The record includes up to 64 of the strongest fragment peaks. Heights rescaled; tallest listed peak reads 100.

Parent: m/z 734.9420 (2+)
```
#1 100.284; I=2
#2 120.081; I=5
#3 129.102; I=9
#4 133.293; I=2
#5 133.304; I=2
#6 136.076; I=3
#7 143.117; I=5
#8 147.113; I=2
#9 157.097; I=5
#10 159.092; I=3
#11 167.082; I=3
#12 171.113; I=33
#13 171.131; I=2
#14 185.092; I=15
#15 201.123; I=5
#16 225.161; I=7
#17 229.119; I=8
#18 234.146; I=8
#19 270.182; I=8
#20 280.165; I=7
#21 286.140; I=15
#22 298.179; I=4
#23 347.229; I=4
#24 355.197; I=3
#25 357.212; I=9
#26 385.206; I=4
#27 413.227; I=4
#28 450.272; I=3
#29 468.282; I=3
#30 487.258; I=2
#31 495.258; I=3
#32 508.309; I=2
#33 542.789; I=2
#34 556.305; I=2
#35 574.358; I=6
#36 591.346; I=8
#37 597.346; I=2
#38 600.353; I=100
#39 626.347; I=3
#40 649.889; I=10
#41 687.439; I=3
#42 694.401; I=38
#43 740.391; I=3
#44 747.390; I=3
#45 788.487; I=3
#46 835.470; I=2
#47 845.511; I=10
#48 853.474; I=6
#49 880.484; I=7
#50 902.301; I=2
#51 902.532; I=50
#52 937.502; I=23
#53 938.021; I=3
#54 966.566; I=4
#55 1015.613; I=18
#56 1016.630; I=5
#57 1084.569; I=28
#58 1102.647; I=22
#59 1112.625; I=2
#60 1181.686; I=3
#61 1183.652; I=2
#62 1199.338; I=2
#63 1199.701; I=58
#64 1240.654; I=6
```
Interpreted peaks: y1 147.113 | y2 234.146 | y3 347.229 | y5 574.358 | y6 687.439 | y7 788.487 | y8 845.511 | y9 902.532 | y10 1015.613 | y10++ 508.309 | y11 1102.647 | y12 1199.701 | y12++ 600.353 | y13++ 649.889 | b2 171.113 | b3 270.182 | y1-H2O 129.102 | y12-H2O 1181.686 | y12-H2O++ 591.346 | a2 143.117 | internal PS-CO 157.097 | internal PS-H2O 167.082 | internal PS 185.092 | internal SI 201.123 | internal PSI-H2O 280.165 | internal PSI 298.179 | internal AVPS 355.197
Peptide call: VAVPSIGGTINILSK (99%)
Formula: C66H117N17O20
Monoisotopic mass: 1467.8661 Da
Cleavages seen: 12 of 14
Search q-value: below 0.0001
Protein: TonB-dependent receptor plug (Celly_1082, F0REV6)
Protein positions: 215-229
Measured neutral mass: 1467.869 Da

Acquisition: Organisms in this study: Cellulophaga lytica and Pseudosulfitobacter pseudonitzschiae. Conditions of this sample: material: cells from agar colonies; medium: RMAR agar (1.2% agar). The proteins underwent trypsin digestion. The peptide ions were fragmented by HCD; the mass spectrometer was Orbitrap Exploris 480.